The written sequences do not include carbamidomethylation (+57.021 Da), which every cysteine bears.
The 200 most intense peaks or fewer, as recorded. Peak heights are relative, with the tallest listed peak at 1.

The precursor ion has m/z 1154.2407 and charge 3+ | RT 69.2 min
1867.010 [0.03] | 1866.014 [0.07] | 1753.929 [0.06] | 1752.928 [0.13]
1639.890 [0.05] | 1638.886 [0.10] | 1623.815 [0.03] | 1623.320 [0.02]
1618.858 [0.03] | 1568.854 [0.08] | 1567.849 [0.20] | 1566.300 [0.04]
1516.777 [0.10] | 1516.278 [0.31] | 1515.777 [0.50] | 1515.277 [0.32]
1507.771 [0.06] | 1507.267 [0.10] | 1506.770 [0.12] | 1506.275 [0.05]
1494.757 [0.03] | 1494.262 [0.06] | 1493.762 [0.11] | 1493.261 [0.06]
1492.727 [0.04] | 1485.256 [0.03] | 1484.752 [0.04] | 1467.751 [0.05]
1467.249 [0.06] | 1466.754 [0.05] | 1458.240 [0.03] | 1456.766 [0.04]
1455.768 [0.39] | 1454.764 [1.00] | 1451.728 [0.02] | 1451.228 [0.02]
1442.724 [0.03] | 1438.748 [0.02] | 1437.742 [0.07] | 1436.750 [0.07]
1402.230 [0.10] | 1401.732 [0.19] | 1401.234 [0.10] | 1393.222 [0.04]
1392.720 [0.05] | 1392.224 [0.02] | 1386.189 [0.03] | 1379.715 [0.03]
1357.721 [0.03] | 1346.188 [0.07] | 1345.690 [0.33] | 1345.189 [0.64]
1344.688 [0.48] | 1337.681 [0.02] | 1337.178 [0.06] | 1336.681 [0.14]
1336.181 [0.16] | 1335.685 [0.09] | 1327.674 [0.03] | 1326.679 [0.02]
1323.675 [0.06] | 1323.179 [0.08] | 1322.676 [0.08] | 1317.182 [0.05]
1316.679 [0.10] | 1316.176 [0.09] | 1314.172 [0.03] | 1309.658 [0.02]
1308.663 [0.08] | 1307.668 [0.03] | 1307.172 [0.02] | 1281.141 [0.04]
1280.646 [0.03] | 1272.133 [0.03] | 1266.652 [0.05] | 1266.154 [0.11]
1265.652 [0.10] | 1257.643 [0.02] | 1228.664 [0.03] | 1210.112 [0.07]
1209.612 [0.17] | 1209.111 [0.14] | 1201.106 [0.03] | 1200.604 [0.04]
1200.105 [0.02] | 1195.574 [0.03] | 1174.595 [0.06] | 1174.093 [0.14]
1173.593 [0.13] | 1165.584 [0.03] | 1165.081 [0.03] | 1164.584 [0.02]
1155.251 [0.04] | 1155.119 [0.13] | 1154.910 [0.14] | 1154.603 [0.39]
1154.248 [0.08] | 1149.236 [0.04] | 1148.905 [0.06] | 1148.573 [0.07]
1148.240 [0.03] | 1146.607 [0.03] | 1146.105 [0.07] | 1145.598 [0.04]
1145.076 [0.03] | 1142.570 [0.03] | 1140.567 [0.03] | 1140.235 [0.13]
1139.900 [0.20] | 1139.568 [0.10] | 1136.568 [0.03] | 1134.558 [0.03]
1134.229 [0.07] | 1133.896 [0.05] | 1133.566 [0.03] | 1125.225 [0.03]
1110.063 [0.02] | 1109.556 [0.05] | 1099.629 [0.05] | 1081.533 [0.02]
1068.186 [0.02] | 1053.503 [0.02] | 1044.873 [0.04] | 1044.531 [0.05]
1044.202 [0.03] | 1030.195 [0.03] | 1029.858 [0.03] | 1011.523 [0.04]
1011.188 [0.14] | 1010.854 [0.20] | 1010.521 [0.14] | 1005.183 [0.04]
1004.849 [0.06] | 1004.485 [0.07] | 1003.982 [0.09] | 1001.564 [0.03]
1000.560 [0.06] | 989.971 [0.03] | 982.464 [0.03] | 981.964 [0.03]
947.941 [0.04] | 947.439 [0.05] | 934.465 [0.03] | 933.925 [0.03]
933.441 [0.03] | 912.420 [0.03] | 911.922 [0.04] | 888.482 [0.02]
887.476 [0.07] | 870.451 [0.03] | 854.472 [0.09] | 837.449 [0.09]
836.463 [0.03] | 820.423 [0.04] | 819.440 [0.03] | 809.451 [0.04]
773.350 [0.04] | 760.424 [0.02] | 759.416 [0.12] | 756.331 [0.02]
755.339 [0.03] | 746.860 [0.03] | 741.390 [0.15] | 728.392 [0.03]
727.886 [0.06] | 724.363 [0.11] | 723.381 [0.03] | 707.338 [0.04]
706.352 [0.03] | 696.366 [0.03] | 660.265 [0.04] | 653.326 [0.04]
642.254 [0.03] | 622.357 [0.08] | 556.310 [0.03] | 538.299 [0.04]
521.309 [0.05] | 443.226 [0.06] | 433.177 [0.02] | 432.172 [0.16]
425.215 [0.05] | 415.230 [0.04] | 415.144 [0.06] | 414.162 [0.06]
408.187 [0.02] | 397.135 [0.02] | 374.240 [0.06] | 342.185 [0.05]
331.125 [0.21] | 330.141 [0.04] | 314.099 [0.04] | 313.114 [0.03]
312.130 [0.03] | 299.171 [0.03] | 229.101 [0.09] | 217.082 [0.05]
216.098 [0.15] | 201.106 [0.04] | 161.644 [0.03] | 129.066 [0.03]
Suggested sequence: no reliable match
Neutral mass: 3459.700 Da

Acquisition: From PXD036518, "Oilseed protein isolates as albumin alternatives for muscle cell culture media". Sample details: organism: Glycine max; material: soybean protein isolate; extract: alkaline extraction, acid precipitation, soluble at pH 7.2, ultrafiltration 3 kDa. Protein cleavage by trypsin. These are HCD spectra acquired on Orbitrap Exploris 480.